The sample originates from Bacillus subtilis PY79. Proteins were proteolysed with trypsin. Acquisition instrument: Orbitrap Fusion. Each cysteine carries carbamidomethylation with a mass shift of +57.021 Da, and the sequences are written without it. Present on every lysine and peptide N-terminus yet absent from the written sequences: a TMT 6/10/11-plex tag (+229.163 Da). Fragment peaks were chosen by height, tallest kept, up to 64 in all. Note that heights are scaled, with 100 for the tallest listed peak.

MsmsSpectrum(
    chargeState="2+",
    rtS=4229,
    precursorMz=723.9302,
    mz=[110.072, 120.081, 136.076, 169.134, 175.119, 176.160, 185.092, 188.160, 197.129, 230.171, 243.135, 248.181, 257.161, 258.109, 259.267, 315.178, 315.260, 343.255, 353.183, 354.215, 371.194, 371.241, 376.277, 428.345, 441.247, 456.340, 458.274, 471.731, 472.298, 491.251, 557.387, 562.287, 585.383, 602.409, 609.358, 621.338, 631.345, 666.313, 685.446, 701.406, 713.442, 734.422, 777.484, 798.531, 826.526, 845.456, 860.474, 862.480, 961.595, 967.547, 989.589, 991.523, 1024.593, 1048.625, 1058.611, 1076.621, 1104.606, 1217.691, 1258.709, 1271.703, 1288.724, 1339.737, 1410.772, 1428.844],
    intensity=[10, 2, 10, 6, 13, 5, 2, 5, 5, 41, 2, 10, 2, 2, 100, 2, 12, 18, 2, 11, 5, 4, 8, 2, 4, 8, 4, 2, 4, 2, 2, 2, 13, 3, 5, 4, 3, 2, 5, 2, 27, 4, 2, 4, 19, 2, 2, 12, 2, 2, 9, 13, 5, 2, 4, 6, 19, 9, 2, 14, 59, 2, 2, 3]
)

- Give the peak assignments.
  175.119 y_1 +R, 371.241 y_3 +PV, 458.274 y_4 +S, 621.338 y_5 +Y, 734.422 y_6 +L, 862.480 y_7 +Q, 991.523 y_8 +E, 1104.606 y_9 +I, 343.255 b_1 +L, 456.340 b_2 +I, 585.383 b_3 +E, 713.442 b_4 +Q, 826.526 b_5 +L, 989.589 b_6 +Y, 1076.621 b_7 +S, 257.161 y_2-NH3, 354.215 y_3-NH3, 441.247 y_4-NH3, 845.456 y_7-NH3, 1058.611 b_7-H2O, 315.260 a_1, 428.345 a_2, 557.387 a_3, 685.446 a_4, 798.531 a_5, 961.595 a_6, 1048.625 a_7, 353.183 IEQ-H2O internal, 371.194 IEQ internal, 136.076 Imm-Y, 230.171 tag ion

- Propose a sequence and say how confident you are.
  LIEQLYSPVR
Confidence in the match: 0.99
Not ruled out: none close